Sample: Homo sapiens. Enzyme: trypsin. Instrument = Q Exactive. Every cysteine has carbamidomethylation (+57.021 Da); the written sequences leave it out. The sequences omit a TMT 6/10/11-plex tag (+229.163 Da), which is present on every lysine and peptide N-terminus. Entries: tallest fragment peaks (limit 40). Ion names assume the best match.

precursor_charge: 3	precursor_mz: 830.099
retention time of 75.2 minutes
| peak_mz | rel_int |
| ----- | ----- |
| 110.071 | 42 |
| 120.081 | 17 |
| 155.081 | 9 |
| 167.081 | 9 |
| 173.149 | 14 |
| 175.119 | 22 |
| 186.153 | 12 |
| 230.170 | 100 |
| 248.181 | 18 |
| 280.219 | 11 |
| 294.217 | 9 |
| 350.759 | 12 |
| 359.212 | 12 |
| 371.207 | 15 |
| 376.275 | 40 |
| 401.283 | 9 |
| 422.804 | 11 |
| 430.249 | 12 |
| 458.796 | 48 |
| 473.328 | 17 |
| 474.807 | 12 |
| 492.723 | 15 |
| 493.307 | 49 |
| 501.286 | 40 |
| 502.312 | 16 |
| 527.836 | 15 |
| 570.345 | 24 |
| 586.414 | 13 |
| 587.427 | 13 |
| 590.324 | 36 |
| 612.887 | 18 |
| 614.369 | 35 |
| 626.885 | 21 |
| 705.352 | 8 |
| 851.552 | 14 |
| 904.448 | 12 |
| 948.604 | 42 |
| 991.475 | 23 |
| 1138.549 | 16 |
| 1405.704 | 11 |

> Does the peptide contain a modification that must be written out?
Yes - phosphorylation on S5.

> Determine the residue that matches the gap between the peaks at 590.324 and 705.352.
With a residue mass of 115.027, aspartate (D) matches the gap of 115.028.

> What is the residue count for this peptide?
18 residues.

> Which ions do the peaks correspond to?
120.081,imm F
175.119,y1
230.170,whole tag
294.217,b1++
350.759,b2++
401.283,b3++
458.796,b4++
493.307,b5-H3PO4++
570.345,b7-H3PO4++
587.427,b1
590.324,y5
626.885,b8-H3PO4++
705.352,y6
904.448,y8
991.475,y9
1138.549,y10
1405.704,y13

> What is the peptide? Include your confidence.
KLTDS(+79.97)PGLFSAQDTSLNR
Est. probability: 99%

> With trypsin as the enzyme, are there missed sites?
1, on the C-terminal side of K1.